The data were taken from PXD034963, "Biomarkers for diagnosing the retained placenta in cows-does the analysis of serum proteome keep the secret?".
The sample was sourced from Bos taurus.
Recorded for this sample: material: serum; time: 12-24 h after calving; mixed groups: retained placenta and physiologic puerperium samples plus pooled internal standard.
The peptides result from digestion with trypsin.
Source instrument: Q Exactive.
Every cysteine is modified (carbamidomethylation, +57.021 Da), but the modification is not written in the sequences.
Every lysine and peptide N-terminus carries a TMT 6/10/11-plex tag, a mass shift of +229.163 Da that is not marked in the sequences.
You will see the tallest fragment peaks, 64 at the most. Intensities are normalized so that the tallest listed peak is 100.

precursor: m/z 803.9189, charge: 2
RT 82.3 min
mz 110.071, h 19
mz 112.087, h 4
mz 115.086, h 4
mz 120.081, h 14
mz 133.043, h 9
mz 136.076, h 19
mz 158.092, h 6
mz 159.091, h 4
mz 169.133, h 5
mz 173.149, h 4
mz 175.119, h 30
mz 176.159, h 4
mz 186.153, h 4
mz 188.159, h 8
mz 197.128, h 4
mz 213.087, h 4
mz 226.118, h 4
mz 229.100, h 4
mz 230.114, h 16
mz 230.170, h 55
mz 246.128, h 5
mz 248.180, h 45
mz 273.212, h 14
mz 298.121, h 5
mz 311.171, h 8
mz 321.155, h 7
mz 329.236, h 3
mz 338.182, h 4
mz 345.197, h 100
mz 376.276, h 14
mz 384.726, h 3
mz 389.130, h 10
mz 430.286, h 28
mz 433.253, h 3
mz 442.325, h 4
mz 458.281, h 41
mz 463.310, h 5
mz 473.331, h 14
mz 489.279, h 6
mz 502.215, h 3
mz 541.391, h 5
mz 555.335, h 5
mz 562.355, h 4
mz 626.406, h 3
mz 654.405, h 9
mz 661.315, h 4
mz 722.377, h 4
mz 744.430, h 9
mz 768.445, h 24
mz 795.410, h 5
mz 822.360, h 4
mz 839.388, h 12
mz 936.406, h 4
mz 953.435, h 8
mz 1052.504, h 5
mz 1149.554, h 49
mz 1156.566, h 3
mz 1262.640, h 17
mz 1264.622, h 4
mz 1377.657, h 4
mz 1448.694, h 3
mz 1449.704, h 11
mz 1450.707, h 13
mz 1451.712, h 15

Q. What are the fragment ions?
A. y1 +R 175.119; y2 +Y 338.182; y6 839.388; y7 +N 953.435; y8 +V 1052.504; y9 +P 1149.554; y10 +I 1262.640; b1 +D 345.197; b2 +I 458.281; b3 +P 555.335; b4 +V 654.405; b5 +N 768.445; b8 +PMC 1156.566; y1-NH3 158.092; y2-NH3 321.155; y3-H2O 433.253; y6-NH3 822.360; y7-NH3 936.406; a2 430.286; a4 626.406; prec-NH3²⁺ 795.410; internal PV-CO 169.133; internal PV 197.128; internal PM 229.100; internal PVN 311.171; internal PMC 389.130; internal PMCI 502.215; immonium R-NH3 112.087; immonium C(cam) 133.043; immonium Y 136.076; cleaved tag 230.170

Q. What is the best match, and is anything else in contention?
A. DIPVNPMCIYR (0.99)

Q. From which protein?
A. Antithrombin-III (SERPINC1, P41361), residues 47 to 57.

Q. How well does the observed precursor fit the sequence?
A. Calc. m/z 803.9178, error +1.4 ppm.